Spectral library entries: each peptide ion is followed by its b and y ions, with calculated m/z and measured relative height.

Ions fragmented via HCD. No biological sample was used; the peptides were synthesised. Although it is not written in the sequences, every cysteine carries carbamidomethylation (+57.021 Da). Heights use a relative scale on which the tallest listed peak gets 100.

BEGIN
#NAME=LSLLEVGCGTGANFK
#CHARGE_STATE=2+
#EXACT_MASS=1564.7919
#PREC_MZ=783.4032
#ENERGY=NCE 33
#mz int Annotation
147.1128 16 y1+
201.1234 32 b2+
294.1812 9 y2+
314.2074 33 b3+
408.2242 15 y3+
427.2915 10 b4+
479.2613 7 y4+
505.7398 3 y10++
536.2827 18 y5+
556.3341 5 b5+
637.3304 6 y6+
683.3452 8 y13++
694.3519 25 y7+
854.3825 16 y8+
911.4040 100 y9+
1010.4724 65 y10+
1139.5150 50 y11+
1252.5990 21 y12+
1365.6831 11 y13+
1452.7151 3 y14+
END

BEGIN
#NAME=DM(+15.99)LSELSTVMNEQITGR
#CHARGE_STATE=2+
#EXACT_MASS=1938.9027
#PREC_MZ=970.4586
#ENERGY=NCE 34
#mz int Annotation
175.1190 73 y1+
263.0696 100 b2+
333.1881 25 y3+
376.1537 42 b3+
574.3307 31 y5+
817.4163 23 y7+
948.4567 31 y8+
1047.5251 19 y9+
1148.5729 26 y10+
1235.6049 58 y11+
1348.6890 18 y12+
END

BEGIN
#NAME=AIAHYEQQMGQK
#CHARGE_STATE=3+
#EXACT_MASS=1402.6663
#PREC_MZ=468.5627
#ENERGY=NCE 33
#mz int Annotation
147.1128 50 y1+
185.1284 37 b2+
256.1656 2 b3+
275.1714 13 y2+
332.1928 100 y3+
343.1689 4 b6++
393.2245 31 b4+
407.1981 9 b7++
463.2333 96 y4+
471.2274 2 b8++
556.2878 24 b5+
574.7613 40 y9++
591.2919 23 y5+
610.2798 23 y10++
666.8219 5 y11++
685.3304 44 b6+
719.3505 14 y6+
813.3890 25 b7+
848.3931 28 y7+
941.4476 10 b8+
1011.4564 81 y8+
1148.5153 3 y9+
END

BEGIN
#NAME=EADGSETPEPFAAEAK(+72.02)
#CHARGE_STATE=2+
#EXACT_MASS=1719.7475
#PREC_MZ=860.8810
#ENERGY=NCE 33
#mz int Annotation
201.0870 18 b2+
316.1139 10 b3+
460.1674 7 b5+
516.2559 39 y9++
934.4517 14 y8+
1031.5044 100 y9+
1132.5521 27 y10+
1261.5947 17 y11+
1348.6267 11 y12+
END

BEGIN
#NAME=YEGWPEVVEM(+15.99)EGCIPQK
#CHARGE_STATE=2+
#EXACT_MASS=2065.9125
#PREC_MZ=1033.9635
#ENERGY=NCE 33
#mz int Annotation
147.1128 21 y1+
293.1132 62 b2+
350.1347 81 b3+
372.2242 100 y3+
END

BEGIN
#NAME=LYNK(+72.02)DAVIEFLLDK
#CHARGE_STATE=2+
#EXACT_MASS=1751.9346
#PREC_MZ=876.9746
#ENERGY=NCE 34
#mz int Annotation
147.1128 36 y1+
262.1397 76 y2+
277.1547 63 b2+
375.2238 66 y3+
391.1976 33 b3+
488.3079 49 y4+
591.3137 19 b4+
635.3763 71 y5+
706.3406 8 b5+
746.4083 12 b12++
764.4189 64 y6+
777.3777 6 b6+
876.4462 14 b7+
877.5029 58 y7+
976.5714 49 y8+
1047.6085 60 y9+
1162.6354 100 y10+
1362.7515 36 y11+
1476.7944 25 y12+
END

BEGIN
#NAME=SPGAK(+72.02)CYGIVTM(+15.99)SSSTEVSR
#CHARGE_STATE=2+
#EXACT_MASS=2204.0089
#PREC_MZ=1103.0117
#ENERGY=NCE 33
#mz int Annotation
175.1190 63 y1+
185.0921 28 b2+
242.1135 98 b3+
262.1510 48 y2+
313.1506 77 b4+
361.2194 31 y3+
490.2620 18 y4+
513.2667 100 b5+
591.3097 18 y5+
678.3417 29 y6+
765.3737 48 y7+
852.4058 57 y8+
999.4412 30 y9+
1100.4888 84 y10+
1199.5573 84 y11+
1312.6414 34 y12+
1369.6627 63 y13+
1532.7261 39 y14+
END

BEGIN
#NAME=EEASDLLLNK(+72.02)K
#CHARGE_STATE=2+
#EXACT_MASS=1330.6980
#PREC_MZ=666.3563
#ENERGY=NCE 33
#mz int Annotation
147.1128 21 y1+
259.0925 48 b2+
330.1296 9 b3+
347.2289 47 y2+
461.2718 82 y3+
532.1885 3 b5+
574.3559 100 y4+
645.2726 3 b6+
687.4399 84 y5+
758.3567 3 b7+
800.5240 39 y6+
871.4407 2 b8+
915.5510 43 y7+
985.4836 5 b9+
1002.5830 44 y8+
1073.6201 51 y9+
END

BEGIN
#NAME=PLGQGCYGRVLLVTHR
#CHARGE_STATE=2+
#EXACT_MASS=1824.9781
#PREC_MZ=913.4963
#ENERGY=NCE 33
#mz int Annotation
175.1190 55 y1+
211.1441 50 b2+
268.1656 8 b3+
396.2242 10 b4+
544.7689 14 b10++
601.3110 11 b11++
657.8530 8 b12++
989.4622 89 b9+
1088.5305 100 b10+
1201.6146 54 b11+
1314.6987 27 b12+
END